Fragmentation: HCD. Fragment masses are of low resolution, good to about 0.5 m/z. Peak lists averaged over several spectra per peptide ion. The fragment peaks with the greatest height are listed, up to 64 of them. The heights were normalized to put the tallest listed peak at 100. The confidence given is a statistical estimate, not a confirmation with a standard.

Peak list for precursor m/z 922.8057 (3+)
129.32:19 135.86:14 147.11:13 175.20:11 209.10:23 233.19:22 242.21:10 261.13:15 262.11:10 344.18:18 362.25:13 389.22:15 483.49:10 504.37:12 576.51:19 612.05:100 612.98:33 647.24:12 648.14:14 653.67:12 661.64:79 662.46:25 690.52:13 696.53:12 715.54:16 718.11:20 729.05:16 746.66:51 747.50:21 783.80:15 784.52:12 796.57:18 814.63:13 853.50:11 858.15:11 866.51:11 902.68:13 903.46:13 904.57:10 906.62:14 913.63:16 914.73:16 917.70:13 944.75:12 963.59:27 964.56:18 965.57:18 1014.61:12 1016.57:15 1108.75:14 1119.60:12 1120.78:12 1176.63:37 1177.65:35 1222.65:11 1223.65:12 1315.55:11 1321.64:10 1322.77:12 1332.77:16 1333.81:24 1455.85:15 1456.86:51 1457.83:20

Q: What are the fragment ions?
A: 147.11: y1, 906.62: y8, 963.59: y9, 1119.60: y11, 1176.63: y12, 1332.77: y14, 858.15: y18²⁺, 1315.55: y27²⁺, 209.10: b2, 696.53: b6, 965.57: b9, 483.49: b9²⁺, 576.51: b11²⁺, 1222.65: b12, 612.05: b12²⁺, 1321.64: b13, 661.64: b13²⁺, 718.11: b14²⁺, 746.66: b15²⁺, 902.68: b19²⁺, 964.56: y9 isotope

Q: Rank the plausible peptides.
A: HAAEMRPGDSVAVIGVGGVGSSC(cam)LQIAK
Match confidence: very high, 99%
Other candidates: none found

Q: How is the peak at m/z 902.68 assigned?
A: Peak at m/z 902.68, assigned b19²⁺: the first 19 residues (HAAEMRPGDSVAVIGVGGV), charge 2+.

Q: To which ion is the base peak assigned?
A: m/z 612.05 represents b12²⁺, namely the first 12 residues (HAAEMRPGDSVA), charge 2+.

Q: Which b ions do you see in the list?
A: b2, b6, b9, b11, b12, b13, b14, b15 and b19.

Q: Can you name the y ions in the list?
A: y1, y8, y9, y11, y12, y14, y18 and y27.